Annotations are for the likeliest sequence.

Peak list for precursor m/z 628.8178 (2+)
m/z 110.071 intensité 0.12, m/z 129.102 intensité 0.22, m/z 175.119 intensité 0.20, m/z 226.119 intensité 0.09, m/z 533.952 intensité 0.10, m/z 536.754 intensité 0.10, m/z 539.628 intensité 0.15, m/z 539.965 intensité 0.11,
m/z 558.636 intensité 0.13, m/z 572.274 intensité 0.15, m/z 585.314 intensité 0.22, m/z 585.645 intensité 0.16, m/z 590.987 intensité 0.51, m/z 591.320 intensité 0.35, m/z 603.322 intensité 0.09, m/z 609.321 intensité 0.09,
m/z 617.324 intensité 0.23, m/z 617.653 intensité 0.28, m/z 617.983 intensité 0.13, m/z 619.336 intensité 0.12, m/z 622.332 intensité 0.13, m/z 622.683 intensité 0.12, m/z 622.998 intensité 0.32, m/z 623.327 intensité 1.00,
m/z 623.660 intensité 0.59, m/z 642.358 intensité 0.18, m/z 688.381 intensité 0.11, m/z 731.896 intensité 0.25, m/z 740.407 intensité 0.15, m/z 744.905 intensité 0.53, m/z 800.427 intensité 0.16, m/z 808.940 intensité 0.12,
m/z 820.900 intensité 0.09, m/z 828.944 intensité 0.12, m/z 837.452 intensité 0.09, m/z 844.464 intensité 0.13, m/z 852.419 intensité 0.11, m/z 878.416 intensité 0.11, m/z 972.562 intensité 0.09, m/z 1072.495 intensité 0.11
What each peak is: {"129.102": "y1-18", "536.754": "y10(2+)", "572.274": "y11(2+)", "852.419": "y8", "1072.495": "y10"}
Peptide candidates:
1) IAGYYEKGGNGK [strong, 90%]
Elemental formula: C56H85N15O18 | Theoretical neutral mass: 1255.6197 Da | Error: +1.1 ppm | Share of listed intensity explained: 8% | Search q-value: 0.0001 | Species: Akkermansia muciniphila

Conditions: The biological material was derived from Akkermansia muciniphila ATCC BAA-835. Conditions of this sample: strain: MucT (ATCC BAA-835); material: cells; medium: basal medium; treatment: vehicle control; time: 21 h. Proteolysis was carried out with trypsin. The instrument was Orbitrap Exploris 480, and the fragmentation method was HCD.